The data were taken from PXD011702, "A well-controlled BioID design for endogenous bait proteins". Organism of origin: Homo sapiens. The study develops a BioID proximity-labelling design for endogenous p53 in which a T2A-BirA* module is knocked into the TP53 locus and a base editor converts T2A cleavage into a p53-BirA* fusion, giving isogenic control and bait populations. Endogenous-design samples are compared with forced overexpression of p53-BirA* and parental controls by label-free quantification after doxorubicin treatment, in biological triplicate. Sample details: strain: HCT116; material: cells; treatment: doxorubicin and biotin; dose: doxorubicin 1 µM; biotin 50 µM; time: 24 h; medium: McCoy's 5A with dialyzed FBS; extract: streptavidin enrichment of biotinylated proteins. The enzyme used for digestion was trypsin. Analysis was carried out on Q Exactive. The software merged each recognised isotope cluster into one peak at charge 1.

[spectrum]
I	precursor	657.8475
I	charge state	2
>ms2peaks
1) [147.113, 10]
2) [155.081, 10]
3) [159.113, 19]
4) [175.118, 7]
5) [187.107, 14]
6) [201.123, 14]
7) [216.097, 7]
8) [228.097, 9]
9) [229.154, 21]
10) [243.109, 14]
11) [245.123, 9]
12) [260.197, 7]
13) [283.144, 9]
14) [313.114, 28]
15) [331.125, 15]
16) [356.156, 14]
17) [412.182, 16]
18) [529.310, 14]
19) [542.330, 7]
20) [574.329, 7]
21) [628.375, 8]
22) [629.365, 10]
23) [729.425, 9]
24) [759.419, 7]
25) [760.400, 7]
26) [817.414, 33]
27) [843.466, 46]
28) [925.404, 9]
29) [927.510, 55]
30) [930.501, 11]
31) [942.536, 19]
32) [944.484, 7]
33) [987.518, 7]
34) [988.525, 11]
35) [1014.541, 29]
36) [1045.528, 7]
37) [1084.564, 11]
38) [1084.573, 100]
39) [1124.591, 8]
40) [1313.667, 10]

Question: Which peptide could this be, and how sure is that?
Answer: TAQSPAMVGSPIR, probability 99%

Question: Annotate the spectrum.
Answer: 155.081 b2-H2O, 175.118 y1, 529.310 y5, 628.375 y6, 759.419 y7, 927.510 y9, 1014.541 y10, 1124.591 y11-H2O

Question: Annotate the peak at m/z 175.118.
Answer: The ion observed at m/z 175.118 is y1. It represents the last residue (R), charge 1+.

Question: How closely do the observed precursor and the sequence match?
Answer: +3.3 ppm, based on a calculated m/z of 657.8454.

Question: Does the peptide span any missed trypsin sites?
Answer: Missed sites: 0.